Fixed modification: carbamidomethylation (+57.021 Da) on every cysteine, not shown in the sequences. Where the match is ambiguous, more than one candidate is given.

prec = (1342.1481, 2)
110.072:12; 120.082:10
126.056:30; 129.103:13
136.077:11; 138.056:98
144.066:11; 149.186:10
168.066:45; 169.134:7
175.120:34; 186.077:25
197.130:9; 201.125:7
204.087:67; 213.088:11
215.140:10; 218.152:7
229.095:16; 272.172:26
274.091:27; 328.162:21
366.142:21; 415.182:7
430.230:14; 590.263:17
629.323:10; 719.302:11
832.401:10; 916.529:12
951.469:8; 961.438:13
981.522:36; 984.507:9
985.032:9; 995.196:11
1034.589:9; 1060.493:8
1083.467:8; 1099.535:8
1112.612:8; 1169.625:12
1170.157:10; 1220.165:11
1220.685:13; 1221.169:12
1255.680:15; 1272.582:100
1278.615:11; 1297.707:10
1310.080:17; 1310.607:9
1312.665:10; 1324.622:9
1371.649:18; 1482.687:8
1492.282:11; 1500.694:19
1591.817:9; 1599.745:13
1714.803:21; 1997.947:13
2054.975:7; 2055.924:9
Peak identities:
y2 +AK 218.152
y4 +PD 430.230
y5 +C 590.263
y6 +E 719.302
y7 +L 832.401
y8 +E 961.438
y9 +V 1060.493
y11 +PD 1272.582
y12 +V 1371.649
y13 +E 1500.694
y14 +V 1599.745
y15 +D 1714.803
y18 +PSV 1997.947
y19 +G 2054.975
b4 415.182
b6 +LT 629.323
y1-H2O 129.103
y2-NH3 201.125
y13-H2O 1482.687
b10-H2O 951.469
a2 215.140
First choice: LEGDLTGPSVDVEVPDVELECPDAK, highly likely
Modified residues: only the fixed ones
Molecular formula: C114H183N27O45S
Calculated monoisotopic mass: 2682.2582 Da
Mass error: +8.7 ppm
Intensity explained: 30%
Backbone bonds with an ion: 15 of 24
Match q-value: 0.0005
Taxon: Homo sapiens

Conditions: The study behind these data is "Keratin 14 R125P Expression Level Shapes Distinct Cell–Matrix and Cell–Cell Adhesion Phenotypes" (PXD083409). The material is from Homo sapiens. The sample: material: integrin adhesion complexes from keratinocytes; time: 72 h culture; extract: DTBP-crosslinked integrin adhesion complex isolation, in-gel trypsin digestion. Digested with trypsin. The mass spectrometer was Q Exactive HF.